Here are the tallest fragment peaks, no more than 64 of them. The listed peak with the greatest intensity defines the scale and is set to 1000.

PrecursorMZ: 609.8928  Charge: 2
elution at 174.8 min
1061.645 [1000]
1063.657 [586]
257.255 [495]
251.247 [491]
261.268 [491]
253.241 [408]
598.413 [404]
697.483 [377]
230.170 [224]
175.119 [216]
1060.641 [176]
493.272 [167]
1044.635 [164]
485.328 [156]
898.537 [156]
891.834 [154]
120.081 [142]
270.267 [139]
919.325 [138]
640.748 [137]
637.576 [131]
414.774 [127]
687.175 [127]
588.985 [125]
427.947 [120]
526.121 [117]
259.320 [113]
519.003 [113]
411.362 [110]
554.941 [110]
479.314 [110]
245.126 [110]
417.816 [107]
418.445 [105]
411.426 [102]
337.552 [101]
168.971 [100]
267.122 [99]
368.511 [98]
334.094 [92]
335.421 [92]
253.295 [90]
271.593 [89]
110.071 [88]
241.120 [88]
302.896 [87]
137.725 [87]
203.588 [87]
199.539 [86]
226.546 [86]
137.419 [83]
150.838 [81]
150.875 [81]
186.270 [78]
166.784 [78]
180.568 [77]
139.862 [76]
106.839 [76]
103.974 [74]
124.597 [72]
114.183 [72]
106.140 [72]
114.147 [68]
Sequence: (tmt)-AIALVLFSR (prob. 0.90)
Modified residues: a TMT 6/10/11-plex tag on the N-terminus
Chemical formula: C55[13C]4H100N13[15N]O13
Theoretical neutral mass: 1217.7699 Da
Share of listed intensity explained: 16%
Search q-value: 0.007
Organism: Mytilus galloprovincialis
Order not fixed by the main ion series: A1-A3, L6-S8
Fragment matches: y1 at 175.119 | b3 at 485.328 | b4 at 598.413 | b5 at 697.483 | y2-NH3 at 245.126 | F immonium at 120.081 | tag ion at 230.170

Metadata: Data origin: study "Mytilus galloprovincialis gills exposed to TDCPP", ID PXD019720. This sample is of Mytilus galloprovincialis origin. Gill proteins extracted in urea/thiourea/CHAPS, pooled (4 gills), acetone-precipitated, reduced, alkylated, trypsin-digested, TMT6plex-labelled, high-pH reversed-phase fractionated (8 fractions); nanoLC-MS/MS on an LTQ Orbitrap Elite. Sample details: run type: fraction series; material: gills; mixed conditions: control, solvent control (acetone) and TDCPP 10 µg/L at 7 and 28 days; extract: high pH reversed-phase peptide fraction; fraction: fraction 8. Proteolytic enzyme: trypsin. Instrument | LTQ Orbitrap Elite.